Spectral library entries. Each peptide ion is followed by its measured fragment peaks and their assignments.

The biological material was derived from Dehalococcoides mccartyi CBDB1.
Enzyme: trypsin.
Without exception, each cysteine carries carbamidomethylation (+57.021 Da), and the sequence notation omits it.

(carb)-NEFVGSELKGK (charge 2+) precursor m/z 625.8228
- 120.081, 4 (imm F)
- 133.205, 3
- 158.056, 11 (b1+)
- 173.457, 10
- 186.123, 4 (y2-H2O+)
- 204.134, 16 (y2+)
- 210.025, 11
- 216.098, 4
- 226.020, 3
- 226.082, 5
- 228.017, 3
- 242.185, 3 (internal-LK)
- 242.623, 3
- 244.093, 15
- 259.792, 3
- 259.990, 3
- 270.072, 10 (b2-NH3+)
- 287.099, 47 (b2+)
- 313.908, 3
- 318.772, 3
- 332.228, 8 (y3+)
- 350.169, 3
- 360.594, 3
- 371.136, 4
- 387.187, 4 (internal-GSEL)
- 389.145, 11
- 391.162, 9
- 405.102, 3
- 406.170, 7 (a3+)
- 417.141, 10 (b3-NH3+)
- 434.167, 39 (b3+)
- 445.313, 9 (y4+)
- 447.523, 3
- 482.777, 8 (y9++)
- 514.500, 3
- 533.236, 10 (b4+)
- 547.299, 10 (y10++)
- 572.295, 3
- 574.355, 7 (y5+)
- 590.258, 3 (b5+)
- 595.810, 5
- 603.091, 3
- 604.320, 25
- 608.305, 8
- 616.817, 7 (p-H2O++)
- 617.313, 20 (p-NH3++)
- 629.049, 3
- 661.389, 9 (y6+)
- 674.713, 3
- 716.857, 3
- 718.410, 100 (y7+)
- 799.463, 3 (y8-H2O+)
- 817.479, 65 (y8+)
- 827.366, 3
- 830.175, 3
- 845.254, 3
- 894.863, 3
- 964.546, 40 (y9+)
- 1072.489, 3
- 1088.918, 3
- 1090.083, 4
- 1093.589, 10 (y10+)
- 1176.273, 3
- 1238.077, 4
Estimated probability: 0.85